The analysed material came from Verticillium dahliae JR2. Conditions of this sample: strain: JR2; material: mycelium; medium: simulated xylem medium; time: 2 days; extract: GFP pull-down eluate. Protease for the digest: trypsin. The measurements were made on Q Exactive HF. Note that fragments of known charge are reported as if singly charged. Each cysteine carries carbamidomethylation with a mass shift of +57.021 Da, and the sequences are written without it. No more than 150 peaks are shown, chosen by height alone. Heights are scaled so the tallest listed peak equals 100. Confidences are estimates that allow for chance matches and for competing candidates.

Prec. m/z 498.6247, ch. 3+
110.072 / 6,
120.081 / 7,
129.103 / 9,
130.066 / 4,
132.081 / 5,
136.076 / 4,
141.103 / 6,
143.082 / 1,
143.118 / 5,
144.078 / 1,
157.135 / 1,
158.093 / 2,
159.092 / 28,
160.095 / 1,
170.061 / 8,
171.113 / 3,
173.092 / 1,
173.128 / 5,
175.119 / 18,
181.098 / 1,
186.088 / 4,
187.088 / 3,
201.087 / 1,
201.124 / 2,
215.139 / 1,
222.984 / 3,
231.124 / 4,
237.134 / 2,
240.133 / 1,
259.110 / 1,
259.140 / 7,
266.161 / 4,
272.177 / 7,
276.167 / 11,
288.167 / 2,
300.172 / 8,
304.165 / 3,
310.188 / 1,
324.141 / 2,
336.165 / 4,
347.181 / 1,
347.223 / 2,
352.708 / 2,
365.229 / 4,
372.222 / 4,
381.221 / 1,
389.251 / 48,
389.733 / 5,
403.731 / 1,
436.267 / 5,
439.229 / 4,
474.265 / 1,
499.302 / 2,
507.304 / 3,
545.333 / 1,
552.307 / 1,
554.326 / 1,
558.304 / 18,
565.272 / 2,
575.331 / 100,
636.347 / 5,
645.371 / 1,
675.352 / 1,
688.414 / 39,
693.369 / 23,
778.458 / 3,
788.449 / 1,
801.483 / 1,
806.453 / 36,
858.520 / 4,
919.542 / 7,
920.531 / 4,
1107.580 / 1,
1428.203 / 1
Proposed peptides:
1) KHVAAEGLLWLTR (prob. 99%)
PTMs: none
Elemental formula: C69H112N20O17
Explained intensity: 79%
Measured neutral mass: 1492.852 Da
Residues the ladder does not order: K1-H2
Explained peaks: 110.072 immonium H, 143.082 int AA, 143.118 int VA-CO, 158.093 y(1)-NH3, 159.092 immonium W, 160.095 immonium W M+1, 171.113 int VA, 173.092 int AE-CO, 175.119 y(1), 201.087 int AE, 215.139 int LT, 237.134 int HV, 259.140 y(2)-NH3, 266.161 b(2), 272.177 int LW-CO, 276.167 y(2), 288.167 y(4)^2+, 300.172 int LW, 347.223 b(3)-H2O, 365.229 b(3), 372.222 y(3)-NH3, 389.251 y(3), 403.731 b(8)^2+, 436.267 b(4), 507.304 b(5), 558.304 y(4)-NH3, 575.331 y(4), 636.347 b(6), 675.352 b(7)-H2O, 688.414 y(5), 693.369 b(7), 778.458 a(8), 788.449 b(8)-H2O, 806.453 b(8), 858.520 y(7), 919.542 b(9)